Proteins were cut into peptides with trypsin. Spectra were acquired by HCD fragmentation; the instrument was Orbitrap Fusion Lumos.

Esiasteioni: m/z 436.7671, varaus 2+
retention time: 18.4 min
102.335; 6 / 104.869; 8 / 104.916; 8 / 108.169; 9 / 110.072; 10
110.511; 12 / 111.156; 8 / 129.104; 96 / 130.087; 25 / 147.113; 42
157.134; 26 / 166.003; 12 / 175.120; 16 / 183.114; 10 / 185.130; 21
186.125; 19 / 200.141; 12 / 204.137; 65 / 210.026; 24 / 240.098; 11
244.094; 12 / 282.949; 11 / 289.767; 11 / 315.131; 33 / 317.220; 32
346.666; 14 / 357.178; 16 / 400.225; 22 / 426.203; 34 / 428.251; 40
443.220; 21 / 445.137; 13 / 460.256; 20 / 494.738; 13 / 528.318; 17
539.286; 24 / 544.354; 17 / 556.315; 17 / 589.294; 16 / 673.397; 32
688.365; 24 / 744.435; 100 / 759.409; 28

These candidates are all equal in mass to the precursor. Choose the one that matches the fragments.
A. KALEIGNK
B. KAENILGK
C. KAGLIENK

Option B: KAENILGK.

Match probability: 99%
Assigned peaks: y1-H2O = 129.104 | y1-NH3 = 130.087 | y1 = 147.113 | b2-NH3 = 183.114 | y2-H2O = 186.125 | b2 = 200.141 | y2 = 204.137 | internal EN = 244.094 | internal AEN = 315.131 | y3 = 317.220 | internal ENI = 357.178 | b4-NH3 = 426.203 | precursor-NH3^2 = 428.251 | a5 = 528.318 | b5-NH3 = 539.286 | y5 = 544.354 | b5 = 556.315 | y6 = 673.397 | y7 = 744.435